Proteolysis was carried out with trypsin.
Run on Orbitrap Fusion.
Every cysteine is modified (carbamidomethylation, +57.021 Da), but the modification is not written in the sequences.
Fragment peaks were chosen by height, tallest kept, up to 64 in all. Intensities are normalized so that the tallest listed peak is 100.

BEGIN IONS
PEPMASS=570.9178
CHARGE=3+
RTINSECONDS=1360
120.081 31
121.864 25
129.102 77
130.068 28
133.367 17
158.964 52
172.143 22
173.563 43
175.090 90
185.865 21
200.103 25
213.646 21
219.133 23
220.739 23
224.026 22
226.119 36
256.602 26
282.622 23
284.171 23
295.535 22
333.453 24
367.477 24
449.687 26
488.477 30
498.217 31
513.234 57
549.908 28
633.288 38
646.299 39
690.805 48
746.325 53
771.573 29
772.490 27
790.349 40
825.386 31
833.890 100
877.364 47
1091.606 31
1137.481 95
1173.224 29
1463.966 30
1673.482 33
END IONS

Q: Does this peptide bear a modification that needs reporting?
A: Negative.

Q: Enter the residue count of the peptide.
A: Length: 14 residues.

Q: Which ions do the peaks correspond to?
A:
284.171 y2
646.299 y5
877.364 y7
1137.481 y9
633.288 y10^2
690.805 y11^2
790.349 y13^2
129.102 y1-H2O
746.325 y12-NH3^2
175.090 a2

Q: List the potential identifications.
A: MAQDKPYACTTCHK (secure, 99%)

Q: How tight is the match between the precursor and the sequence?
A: Error -0.5 ppm vs. calculated m/z 570.9181.

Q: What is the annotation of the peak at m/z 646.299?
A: What appears at m/z 646.299 is y5, namely the last 5 residues (TTCHK), charge 1+.

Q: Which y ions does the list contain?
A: y2, y5, y7, y9, y10, y11 and y13.